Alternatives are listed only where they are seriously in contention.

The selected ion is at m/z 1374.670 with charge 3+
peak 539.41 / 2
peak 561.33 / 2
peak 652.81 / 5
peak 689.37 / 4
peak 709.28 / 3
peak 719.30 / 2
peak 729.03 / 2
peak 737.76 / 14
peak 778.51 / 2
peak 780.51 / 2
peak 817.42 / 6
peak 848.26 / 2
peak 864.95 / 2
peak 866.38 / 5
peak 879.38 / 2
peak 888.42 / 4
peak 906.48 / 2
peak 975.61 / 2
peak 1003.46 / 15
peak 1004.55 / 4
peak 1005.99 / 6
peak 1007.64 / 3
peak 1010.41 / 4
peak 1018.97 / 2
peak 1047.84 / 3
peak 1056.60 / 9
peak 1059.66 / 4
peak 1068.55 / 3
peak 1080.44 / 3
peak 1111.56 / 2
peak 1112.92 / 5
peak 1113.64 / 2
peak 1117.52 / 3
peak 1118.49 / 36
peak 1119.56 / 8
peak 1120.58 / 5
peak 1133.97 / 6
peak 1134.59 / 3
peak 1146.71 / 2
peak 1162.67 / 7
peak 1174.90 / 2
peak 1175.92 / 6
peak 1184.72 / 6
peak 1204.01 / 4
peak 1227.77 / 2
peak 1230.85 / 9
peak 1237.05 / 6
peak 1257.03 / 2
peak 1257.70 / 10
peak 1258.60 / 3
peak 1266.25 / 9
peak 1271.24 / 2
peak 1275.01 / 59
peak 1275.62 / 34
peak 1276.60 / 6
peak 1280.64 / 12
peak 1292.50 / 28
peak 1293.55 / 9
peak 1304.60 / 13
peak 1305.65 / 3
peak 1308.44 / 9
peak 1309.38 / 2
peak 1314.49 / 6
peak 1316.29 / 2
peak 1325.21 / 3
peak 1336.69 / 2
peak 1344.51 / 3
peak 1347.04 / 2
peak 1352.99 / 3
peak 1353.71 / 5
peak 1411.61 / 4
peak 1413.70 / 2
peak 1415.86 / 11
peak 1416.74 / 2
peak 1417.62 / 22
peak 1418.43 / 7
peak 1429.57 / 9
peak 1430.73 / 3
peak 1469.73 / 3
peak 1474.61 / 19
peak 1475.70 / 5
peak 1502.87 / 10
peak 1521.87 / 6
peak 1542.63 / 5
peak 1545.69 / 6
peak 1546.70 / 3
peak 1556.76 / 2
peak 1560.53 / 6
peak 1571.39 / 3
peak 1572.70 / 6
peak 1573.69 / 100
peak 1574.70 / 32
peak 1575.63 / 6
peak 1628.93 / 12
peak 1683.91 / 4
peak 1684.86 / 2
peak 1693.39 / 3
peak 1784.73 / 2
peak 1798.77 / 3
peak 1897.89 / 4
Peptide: [+229.1629]-EAMQQADDWLGVPQVITPEEIIHPDVDEHSVMTY
P(correct): 0.90
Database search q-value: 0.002 | Source protein: Filamin-B (FLNB, O75369) | Neutral mass: 4120.988 Da | Cleavage: one end was not made by the enzyme | Stretches of unproven order: E1-M3, P13-Q14, I16-E19, E20-I21, P24-D25, H29-M32, T33-Y34
Fragment ions: 561.33 (b(3)+); 689.37 (b(4)+); 719.30 (y(6)-H2O+); 737.76 (b(11)++); 817.42 (b(5)+); 866.38 (y(7)+); 888.42 (b(6)+); 1003.46 (b(7)+); 1004.55 (b(7)+ M+1); 1056.60 (y(18)++ or b(17)++); 1080.44 (y(9)+); 1112.92 (y(19)++); 1118.49 (b(8)+); 1119.56 (b(8)+ M+1); 1162.67 (y(20)++); 1266.25 (y(22)-H2O++); 1275.01 (y(22)++); 1280.64 (b(32)+++); 1292.50 (y(11)+); 1293.55 (y(11)+ M+1); 1304.60 (b(9)+); 1305.65 (b(9)+ M+1); 1411.61 (y(12)-H2O+); 1415.86 (b(23)++); 1417.62 (b(10)+); 1418.43 (b(10)+ M+1); 1429.57 (y(12)+); 1430.73 (y(12)+ M+1); 1474.61 (b(11)+); 1475.70 (b(11)+ M+1); 1502.87 (y(26)++); 1521.87 (b(25)++); 1542.63 (y(13)+); 1556.76 (b(12)-NH3+); 1571.39 (b(26)++); 1573.69 (b(12)+); 1574.70 (b(12)+ M+1); 1628.93 (b(27)++); 1693.39 (b(28)++); 1784.73 (y(15)+); 1798.77 (b(14)+); 1897.89 (b(15)+)

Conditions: In terms of species, the sample is from Homo sapiens. Protease for the digest: trypsin. MS instrument: Orbitrap Fusion Lumos | fragmentation: CID. Fragments were measured at unit resolution, so match them within 0.5 m/z.